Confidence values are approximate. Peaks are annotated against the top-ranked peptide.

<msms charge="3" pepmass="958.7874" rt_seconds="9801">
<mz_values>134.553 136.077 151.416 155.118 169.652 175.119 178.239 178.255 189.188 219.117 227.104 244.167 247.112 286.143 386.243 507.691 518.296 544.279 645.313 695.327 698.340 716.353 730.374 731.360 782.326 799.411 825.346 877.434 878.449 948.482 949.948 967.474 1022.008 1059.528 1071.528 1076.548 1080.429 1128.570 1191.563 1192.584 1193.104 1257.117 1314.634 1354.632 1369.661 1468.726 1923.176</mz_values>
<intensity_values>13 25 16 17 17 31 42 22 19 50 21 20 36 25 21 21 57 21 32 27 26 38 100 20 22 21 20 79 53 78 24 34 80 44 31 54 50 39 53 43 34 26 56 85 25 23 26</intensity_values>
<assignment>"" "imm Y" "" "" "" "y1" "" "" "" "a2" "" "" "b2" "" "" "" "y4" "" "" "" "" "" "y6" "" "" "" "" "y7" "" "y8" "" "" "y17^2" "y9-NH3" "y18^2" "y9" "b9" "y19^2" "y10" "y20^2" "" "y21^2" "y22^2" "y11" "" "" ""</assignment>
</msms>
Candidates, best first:
- M(+15.99)VDEQNVPEILTLYDQAFPDLTER plus a sodium ion in place of a proton (+21.982 Da), site not determined: fairly confident
Observed mass: 2873.340 Da

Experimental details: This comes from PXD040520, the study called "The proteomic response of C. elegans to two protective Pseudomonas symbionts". Material from Caenorhabditis elegans was analysed. Recorded for this sample: material: whole body; genotype: wild type; treatment: Escherichia coli OP50 (control); time: 12 h post L4 (young adult); medium: peptone-free medium plates. Digestion of the proteins employed trypsin. Instrument: Orbitrap Fusion Lumos; fragmentation: HCD.